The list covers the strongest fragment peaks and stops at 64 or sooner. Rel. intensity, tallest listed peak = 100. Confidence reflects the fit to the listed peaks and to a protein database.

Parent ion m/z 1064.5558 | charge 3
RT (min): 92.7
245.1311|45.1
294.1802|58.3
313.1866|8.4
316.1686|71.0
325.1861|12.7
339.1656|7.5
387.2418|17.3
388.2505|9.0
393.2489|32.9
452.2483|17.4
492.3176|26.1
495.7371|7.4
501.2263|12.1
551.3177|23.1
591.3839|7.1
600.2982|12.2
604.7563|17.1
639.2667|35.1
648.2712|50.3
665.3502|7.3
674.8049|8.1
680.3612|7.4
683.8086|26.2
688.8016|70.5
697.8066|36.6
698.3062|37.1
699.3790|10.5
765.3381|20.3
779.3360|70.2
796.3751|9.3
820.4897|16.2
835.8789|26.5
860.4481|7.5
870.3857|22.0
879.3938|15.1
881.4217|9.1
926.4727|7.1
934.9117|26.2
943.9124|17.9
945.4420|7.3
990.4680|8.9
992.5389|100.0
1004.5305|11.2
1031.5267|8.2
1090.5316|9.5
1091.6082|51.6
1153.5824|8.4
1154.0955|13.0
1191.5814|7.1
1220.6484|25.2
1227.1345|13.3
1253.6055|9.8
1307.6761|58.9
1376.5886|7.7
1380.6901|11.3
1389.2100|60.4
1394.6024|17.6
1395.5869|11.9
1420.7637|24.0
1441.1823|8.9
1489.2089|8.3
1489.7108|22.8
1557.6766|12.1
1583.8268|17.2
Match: LMAVPNLFMLETVDSVKLADKVNSSWQR
Certainty: very likely, 90%
Calculated monoisotopic mass: 3190.6519 Da; Precursor error: -2.0 ppm; Explained intensity: 23%; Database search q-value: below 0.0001; Protein: Pyridoxal phosphate homeostasis protein (PLPBP, O94903); Measured neutral mass: 3190.646 Da; Residues whose order the peaks leave open: L1-M2, P5-L7, M9-L10, E11-D20, K21-R28
Ions assigned:
245.1311|45.1 b2
294.1802|58.3 unassigned
313.1866|8.4 unassigned
316.1686|71.0 b3
325.1861|12.7 internal PNL
339.1656|7.5 unassigned
387.2418|17.3 unassigned
388.2505|9.0 unassigned
393.2489|32.9 unassigned
452.2483|17.4 unassigned
492.3176|26.1 unassigned
495.7371|7.4 unassigned
501.2263|12.1 unassigned
551.3177|23.1 unassigned
591.3839|7.1 unassigned
600.2982|12.2 unassigned
604.7563|17.1 unassigned
639.2667|35.1 unassigned
648.2712|50.3 unassigned
665.3502|7.3 unassigned
674.8049|8.1 unassigned
680.3612|7.4 unassigned
683.8086|26.2 unassigned
688.8016|70.5 unassigned
697.8066|36.6 unassigned
698.3062|37.1 unassigned
699.3790|10.5 unassigned
765.3381|20.3 unassigned
779.3360|70.2 unassigned
796.3751|9.3 unassigned
820.4897|16.2 unassigned
835.8789|26.5 unassigned
860.4481|7.5 unassigned
870.3857|22.0 unassigned
879.3938|15.1 unassigned
881.4217|9.1 unassigned
926.4727|7.1 unassigned
934.9117|26.2 unassigned
943.9124|17.9 unassigned
945.4420|7.3 unassigned
990.4680|8.9 unassigned
992.5389|100.0 b18-H2O++
1004.5305|11.2 y8
1031.5267|8.2 y18++
1090.5316|9.5 unassigned
1091.6082|51.6 unassigned
1153.5824|8.4 y20++
1154.0955|13.0 unassigned
1191.5814|7.1 unassigned
1220.6484|25.2 unassigned
1227.1345|13.3 y21++
1253.6055|9.8 unassigned
1307.6761|58.9 unassigned
1376.5886|7.7 unassigned
1380.6901|11.3 y24-NH3++
1389.2100|60.4 y24++
1394.6024|17.6 unassigned
1395.5869|11.9 unassigned
1420.7637|24.0 unassigned
1441.1823|8.9 unassigned
1489.2089|8.3 unassigned
1489.7108|22.8 unassigned
1557.6766|12.1 unassigned
1583.8268|17.2 unassigned

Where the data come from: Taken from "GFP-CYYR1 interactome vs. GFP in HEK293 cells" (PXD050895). The sample under study is from Homo sapiens. The sample: strain: HEK293; material: cell lysate; extract: GFP-Trap affinity pull-down. Proteins were digested with trypsin. For these measurements the instrument was Q Exactive HF-X and fragmentation was done by HCD.